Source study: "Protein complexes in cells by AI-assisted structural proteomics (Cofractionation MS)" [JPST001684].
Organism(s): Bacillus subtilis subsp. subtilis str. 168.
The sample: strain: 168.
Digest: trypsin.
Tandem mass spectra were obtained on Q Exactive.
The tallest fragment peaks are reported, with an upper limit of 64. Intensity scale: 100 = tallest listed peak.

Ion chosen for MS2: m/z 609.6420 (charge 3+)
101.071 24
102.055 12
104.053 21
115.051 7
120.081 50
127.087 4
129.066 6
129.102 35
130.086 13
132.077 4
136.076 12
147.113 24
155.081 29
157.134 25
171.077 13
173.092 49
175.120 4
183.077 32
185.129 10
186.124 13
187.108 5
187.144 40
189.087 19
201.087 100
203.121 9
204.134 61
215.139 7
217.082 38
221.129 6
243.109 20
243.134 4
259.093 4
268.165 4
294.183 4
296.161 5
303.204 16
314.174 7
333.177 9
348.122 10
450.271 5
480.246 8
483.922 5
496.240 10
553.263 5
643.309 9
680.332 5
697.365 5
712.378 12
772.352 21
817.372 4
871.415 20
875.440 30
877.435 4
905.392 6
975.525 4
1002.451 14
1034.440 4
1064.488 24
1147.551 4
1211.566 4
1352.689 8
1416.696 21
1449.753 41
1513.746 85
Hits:
1. EALPGTIRGDYGM(+15.99)FVGK (confidence 0.99)
Modifications: oxidation on M13 | Molecular formula: C81H127N21O25S | Theoretical neutral mass: 1825.9033 Da | Precursor mass error: +0.5 ppm | Share of listed intensity explained: 66% | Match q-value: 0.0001 | Organism: Bacillus subtilis | Neutral mass: 1825.904 Da
Peak annotations: 102.055: a1, 104.053: imm M, 120.081: imm F, 127.087: internal PG-CO, 129.102: y1-H2O, 130.086: y1-NH3, 136.076: imm Y, 147.113: y1, 155.081: internal PG, 157.134: internal AL-CO, 173.092: a2, 183.077: b2-H2O, 185.129: internal AL, 186.124: y2-H2O, 187.108: y2-NH3, 187.144: internal TI-CO, 201.087: b2, 204.134: y2, 215.139: internal TI, 268.165: internal LPG, 296.161: b3-H2O, 303.204: y3, 314.174: b3, 450.271: y4, 1352.689: y13-CH4SO, 1416.696: y13, 1449.753: y14-CH4SO, 1513.746: y14